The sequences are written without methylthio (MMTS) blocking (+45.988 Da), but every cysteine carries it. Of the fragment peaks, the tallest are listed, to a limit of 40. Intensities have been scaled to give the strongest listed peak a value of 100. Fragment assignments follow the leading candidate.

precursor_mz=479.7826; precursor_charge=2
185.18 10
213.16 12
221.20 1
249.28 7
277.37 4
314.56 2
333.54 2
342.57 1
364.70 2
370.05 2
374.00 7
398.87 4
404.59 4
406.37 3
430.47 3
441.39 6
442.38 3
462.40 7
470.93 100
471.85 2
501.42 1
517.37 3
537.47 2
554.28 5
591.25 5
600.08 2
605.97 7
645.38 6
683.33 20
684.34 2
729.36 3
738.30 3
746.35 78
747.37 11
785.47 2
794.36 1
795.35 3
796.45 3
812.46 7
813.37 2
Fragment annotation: 517.37 = y4 | 645.38 = y5 +Q | 746.35 = y6 +T | 213.16 = b2 +VI | 812.46 = b7 | 729.36 = y6-NH3 | 554.28 = b5-NH3 | 795.35 = b7-NH3 | 185.18 = a2 | 470.93 = prec-H2O++ | 747.37 = y6 13C | 813.37 = b7 13C
Peptide: VITQELQK (near certain)
Modified residues: none; Formula: C42H75N11O14; Calculated mass: 957.5495 Da; Error: +1.2 ppm; Explained intensity: 69%; Bonds covered: 4 of 7; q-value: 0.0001; Measured neutral mass: 957.551 Da

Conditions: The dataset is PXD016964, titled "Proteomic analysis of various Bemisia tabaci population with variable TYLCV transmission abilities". The sample was sourced from Bemisia tabaci. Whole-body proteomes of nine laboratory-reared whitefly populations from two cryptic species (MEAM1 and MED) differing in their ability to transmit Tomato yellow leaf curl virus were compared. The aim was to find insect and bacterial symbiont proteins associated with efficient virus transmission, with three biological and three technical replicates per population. Sample details: material: whole adult insects; medium: cotton seedlings. The peptides result from digestion with trypsin. Spectra from LTQ Orbitrap Velos. The fragment scans are low resolution (about ±0.5 m/z).